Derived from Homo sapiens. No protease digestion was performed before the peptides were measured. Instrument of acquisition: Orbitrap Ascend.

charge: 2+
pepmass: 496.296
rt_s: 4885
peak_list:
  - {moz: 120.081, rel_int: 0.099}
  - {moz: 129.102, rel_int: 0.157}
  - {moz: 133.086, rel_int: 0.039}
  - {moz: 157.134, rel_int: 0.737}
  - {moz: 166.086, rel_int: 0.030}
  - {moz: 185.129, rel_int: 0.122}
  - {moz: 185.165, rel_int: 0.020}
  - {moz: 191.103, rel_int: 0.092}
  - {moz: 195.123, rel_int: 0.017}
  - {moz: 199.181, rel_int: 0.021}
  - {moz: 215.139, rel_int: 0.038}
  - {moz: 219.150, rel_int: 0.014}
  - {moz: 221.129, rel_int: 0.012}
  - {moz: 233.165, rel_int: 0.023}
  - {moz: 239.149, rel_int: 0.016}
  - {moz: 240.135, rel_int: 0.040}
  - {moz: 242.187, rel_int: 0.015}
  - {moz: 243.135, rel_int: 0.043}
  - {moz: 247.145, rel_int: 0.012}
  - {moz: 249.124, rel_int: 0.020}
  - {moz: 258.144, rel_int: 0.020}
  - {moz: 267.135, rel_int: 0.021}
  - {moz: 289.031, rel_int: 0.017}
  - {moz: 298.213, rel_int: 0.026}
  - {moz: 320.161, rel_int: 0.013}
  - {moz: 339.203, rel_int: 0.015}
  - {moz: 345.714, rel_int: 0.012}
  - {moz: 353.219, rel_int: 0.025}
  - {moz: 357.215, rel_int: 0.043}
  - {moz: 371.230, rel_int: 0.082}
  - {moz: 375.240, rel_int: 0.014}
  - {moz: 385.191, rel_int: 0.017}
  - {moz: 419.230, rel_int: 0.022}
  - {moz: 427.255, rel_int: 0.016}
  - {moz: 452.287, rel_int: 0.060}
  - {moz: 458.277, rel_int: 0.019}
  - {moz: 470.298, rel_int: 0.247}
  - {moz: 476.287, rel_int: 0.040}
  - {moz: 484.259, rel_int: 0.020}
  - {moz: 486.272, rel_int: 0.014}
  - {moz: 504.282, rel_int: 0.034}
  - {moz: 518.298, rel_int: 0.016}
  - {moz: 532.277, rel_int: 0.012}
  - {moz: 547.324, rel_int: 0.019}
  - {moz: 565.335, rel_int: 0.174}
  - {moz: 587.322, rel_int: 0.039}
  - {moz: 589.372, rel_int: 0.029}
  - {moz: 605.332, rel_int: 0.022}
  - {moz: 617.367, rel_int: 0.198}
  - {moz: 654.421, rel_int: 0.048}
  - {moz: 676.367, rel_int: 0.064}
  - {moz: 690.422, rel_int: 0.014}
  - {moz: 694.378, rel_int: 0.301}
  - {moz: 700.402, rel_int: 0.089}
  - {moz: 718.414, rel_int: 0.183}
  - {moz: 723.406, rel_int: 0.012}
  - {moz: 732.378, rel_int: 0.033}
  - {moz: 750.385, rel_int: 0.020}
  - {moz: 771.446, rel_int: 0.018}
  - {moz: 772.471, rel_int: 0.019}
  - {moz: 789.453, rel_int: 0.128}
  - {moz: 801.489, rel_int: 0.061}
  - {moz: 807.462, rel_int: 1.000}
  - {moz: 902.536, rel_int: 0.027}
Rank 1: AILEKVFTA - 0.99
Formula: C47H78N10O13; Calculated monoisotopic mass: 990.5750 Da; Intensity explained: 75%; Bond coverage: 6 of 8; Residues the ladder does not order: A1-I2, K5-V6
Peak identities: 120.081 [imm(F)], 157.134 [a(2)+], 185.129 [b(2)+], 191.103 [y(2)+], 215.139 [LE-CO internal], 219.150 [VF-CO internal], 221.129 [FT-CO internal], 240.135 [EK-H2O internal], 243.135 [LE internal], 247.145 [VF internal], 249.124 [FT internal], 258.144 [EK internal], 298.213 [b(3)+], 320.161 [y(3)-H2O+], 339.203 [EKV-H2O internal], 353.219 [LEK-H2O internal], 357.215 [EKV internal], 371.230 [LEK internal], 375.240 [KVF internal], 419.230 [y(4)-H2O+], 427.255 [b(4)+], 470.298 [LEKV internal], 476.287 [KVFT internal], 504.282 [EKVF internal], 547.324 [y(5)-H2O+], 565.335 [y(5)+], 654.421 [b(6)+], 676.367 [y(6)-H2O+], 694.378 [y(6)+], 789.453 [y(7)-H2O+], 801.489 [b(7)+], 807.462 [y(7)+], 902.536 [b(8)+]